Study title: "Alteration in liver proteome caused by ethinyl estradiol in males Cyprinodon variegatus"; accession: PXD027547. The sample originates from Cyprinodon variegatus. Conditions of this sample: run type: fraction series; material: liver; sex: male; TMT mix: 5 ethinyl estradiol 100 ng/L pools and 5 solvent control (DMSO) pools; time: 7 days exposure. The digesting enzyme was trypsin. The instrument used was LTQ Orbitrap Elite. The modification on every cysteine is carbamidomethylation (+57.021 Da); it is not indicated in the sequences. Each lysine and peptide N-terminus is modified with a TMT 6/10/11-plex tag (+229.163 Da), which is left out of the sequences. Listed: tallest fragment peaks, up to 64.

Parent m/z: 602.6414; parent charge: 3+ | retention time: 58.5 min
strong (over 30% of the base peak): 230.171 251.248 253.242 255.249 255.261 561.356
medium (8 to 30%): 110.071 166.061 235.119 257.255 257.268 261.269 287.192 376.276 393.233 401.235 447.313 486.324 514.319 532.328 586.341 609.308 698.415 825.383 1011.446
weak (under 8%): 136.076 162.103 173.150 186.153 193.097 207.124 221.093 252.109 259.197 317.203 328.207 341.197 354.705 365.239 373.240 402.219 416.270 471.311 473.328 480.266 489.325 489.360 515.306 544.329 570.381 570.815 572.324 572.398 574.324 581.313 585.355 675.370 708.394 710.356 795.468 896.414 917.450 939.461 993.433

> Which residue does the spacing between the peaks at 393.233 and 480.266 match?
The distance between the peaks is 87.033, which fits the residue mass of serine (S), 87.032.

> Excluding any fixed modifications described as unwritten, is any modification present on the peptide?
No modifications to list.

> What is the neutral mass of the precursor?
M = (m/z − 1.00728) × 3 = 1804.902 Da.

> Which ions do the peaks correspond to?
y1 +K (376.276), y2 +A (447.313), y3 +N (561.356), y4 +H (698.415), y5 +P (795.468), b1 +Y (393.233), b2 +S (480.266), b3 +E (609.308), b4 +T (710.356), b5 +D (825.383), b6 +A (896.414), b7 +D (1011.446), y3-NH3 (544.329), y4-NH3(2+) (341.197), b7-H2O (993.433), a1 (365.239), a3 (581.313), imm(H) (110.071), imm(Y) (136.076), cleaved tag (230.171)

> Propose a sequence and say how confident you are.
- YSETDADPHNAK (confident, 99%)